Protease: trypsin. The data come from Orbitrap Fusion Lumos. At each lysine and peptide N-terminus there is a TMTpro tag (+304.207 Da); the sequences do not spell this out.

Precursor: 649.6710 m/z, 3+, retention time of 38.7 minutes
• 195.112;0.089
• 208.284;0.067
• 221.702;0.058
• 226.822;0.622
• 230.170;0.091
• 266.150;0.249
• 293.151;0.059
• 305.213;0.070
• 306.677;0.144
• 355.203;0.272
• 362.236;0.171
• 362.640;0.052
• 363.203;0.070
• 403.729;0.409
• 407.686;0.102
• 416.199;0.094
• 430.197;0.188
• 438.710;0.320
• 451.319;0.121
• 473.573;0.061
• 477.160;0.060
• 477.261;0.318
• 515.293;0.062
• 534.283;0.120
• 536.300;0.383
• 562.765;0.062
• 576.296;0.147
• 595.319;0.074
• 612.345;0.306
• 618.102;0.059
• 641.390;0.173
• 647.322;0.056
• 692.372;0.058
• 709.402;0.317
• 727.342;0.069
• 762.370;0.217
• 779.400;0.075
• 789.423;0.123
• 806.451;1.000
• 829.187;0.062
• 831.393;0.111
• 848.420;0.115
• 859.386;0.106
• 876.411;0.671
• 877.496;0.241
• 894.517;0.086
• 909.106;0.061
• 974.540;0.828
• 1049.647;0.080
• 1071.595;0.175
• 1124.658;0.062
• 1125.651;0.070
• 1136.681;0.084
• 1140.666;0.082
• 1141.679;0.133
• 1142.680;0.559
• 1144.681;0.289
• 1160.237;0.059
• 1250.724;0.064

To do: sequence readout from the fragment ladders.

The precursor is at m/z 649.6710, its charge is 3+, and its neutral mass is 1945.991 Da.

Start at 19.018 (water plus a proton) and follow the y series from the C-terminus:
y ion 515.293: +496.275 = a stretch that the mass alone does not identify
y ion 612.345: +97.052 = P
y ion 709.402: +97.057 = P
y ion 806.451: +97.049 = P
y ion 877.496: +71.045 = A
y ion 974.540: +97.044 = P
y ion 1071.595: +97.055 = P
Intact peptide (MH+) less the final y ion: 875.40 = a stretch that the mass alone does not identify

b ions, from the N-terminus, starting at a proton (1.007):
b1 362.236: +361.229 = G with the terminal +304.21
b2 477.261: +115.025 = possibly D
b3 534.283: +57.022 = G
b5 762.370: +228.087 = a gap that could be M + P, or N + N
b6 876.411: +114.041 = N

Reading, N- to C-terminus: G[115.025]G[228.087]NPPAPPP[496.275] (unresolved stretches are given as masses).

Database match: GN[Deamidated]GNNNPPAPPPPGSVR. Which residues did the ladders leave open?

N[Deamidated] accounts for the 115.025 gap (calc. 115.027).
NN accounts for the 228.087 gap (calc. 228.086).
PGSVR accounts for the 496.275 gap (calc. 496.276).
Whole peptide: calculated 1945.993 Da, measured 1945.991.

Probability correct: 99%
Fragment assignments: int PP (195.112); int PPA (266.150); intact tag (305.213); y6^2+ (306.677); y7^2+ (355.203); b1 (362.236); int PPAP (363.203); y8^2+ (403.729); b2 (477.261); y5 (515.293); b3 (534.283); y11^2+ (536.300); y6-NH3 (595.319); y6 (612.345); y7-NH3 (692.372); y7 (709.402); b5 (762.370); y8-NH3 (789.423); y8 (806.451); a6 (848.420); b6-NH3 (859.386); b6 (876.411); y9 (877.496); y10 (974.540); y11 (1071.595)